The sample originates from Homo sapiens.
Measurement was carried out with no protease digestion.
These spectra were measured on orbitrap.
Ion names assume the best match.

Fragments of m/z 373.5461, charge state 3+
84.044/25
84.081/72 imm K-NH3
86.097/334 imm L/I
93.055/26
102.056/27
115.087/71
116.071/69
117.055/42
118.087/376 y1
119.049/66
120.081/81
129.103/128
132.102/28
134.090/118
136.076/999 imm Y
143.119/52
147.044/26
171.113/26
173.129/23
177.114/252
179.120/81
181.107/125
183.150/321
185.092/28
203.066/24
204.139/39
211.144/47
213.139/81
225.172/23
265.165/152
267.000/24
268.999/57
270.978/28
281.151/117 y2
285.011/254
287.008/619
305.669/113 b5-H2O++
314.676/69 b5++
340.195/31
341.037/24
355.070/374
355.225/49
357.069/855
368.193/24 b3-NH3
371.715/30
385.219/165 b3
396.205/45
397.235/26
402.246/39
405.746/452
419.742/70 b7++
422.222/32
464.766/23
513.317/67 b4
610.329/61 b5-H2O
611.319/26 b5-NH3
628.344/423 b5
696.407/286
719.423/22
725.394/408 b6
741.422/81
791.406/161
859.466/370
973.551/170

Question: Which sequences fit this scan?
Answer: RLDKDPIYV
Estimated confidence: 0.99

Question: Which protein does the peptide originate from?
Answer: Laminin subunit alpha-1 (LAMA1, P25391), residues 2428 to 2436.

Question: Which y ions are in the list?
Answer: y1 and y2.

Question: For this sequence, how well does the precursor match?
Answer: Compared with the calculated m/z (373.5450), the error amounts to +3.0 ppm.